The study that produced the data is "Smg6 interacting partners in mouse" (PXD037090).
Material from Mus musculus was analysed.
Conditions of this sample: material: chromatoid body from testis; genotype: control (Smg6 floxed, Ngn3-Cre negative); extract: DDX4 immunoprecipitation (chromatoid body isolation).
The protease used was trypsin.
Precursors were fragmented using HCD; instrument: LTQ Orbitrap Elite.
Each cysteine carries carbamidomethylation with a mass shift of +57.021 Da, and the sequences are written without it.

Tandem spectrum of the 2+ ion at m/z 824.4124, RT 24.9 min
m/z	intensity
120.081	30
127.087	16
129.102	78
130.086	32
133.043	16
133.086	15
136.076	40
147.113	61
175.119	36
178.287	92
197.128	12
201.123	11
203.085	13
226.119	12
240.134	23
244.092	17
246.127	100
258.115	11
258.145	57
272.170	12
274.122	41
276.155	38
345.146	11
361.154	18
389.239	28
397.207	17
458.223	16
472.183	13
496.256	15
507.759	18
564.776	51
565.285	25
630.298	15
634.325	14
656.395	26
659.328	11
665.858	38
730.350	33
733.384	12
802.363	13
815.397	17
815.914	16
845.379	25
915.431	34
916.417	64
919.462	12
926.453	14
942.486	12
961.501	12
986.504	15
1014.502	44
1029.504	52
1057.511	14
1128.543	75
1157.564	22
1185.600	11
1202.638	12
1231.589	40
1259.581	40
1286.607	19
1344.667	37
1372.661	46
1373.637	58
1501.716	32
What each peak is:
y1+ +K	147.11
y2+ +E	276.16
y3+ +L	389.24
y5+ +NM	634.33
y6+ +V	733.38
y10+	1202.64
y11++ +Q	665.86
b2+ +AM	203.09
b7+	802.36
b8+ +L	915.43
b8++	458.22
b9+ +V	1014.50
b9++	507.76
b10+ +N	1128.54
b10++	564.78
b11+ +M	1259.58
b11++	630.30
b12+ +L	1372.66
b13+ +E	1501.72
y1-H2O+	129.10
y1-NH3+	130.09
y2-H2O+	258.15
a9+	986.50
a11+	1231.59
a12+	1344.67
prec-H2O++	815.40
prec-NH3++	815.91
Candidate: AMDQARELVNMLEK, 0.99
PTMs: none | Monoisotopic mass: 1646.8120 Da | Explained intensity: 48% | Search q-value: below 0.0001 | Protein match: Piwi-like protein 2 (Piwil2, Q8CDG1) | Species: Mus musculus